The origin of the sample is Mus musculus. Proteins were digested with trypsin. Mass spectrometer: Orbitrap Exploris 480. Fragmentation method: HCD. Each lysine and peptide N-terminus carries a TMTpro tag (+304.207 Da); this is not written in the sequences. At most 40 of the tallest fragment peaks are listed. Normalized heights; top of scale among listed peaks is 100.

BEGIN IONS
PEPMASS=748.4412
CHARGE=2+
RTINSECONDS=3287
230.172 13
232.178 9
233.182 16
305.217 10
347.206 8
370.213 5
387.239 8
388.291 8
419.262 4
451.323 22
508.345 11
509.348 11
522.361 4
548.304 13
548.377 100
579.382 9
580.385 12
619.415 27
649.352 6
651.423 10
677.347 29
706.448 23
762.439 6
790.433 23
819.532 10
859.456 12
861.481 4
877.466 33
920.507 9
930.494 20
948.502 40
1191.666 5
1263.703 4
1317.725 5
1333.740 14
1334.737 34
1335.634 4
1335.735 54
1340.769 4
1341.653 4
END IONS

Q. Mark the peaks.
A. y1 at 451.323; y2 at 548.377; y3 at 619.415; y4 at 706.448; y5 at 819.532; b2 at 419.262; b3 at 548.304; b4 at 677.347; b5 at 790.433; b6 at 877.466; b7 at 948.502; b6-H2O at 859.456; b7-H2O at 930.494; a4 at 649.352; a5 at 762.439; a7 at 920.507; cleaved tag at 305.217

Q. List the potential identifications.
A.
- GGEELSAPK (secure)

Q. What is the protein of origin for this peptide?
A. Laminin subunit gamma-3 (Lamc3, Q9R0B6), residues 545 to 553.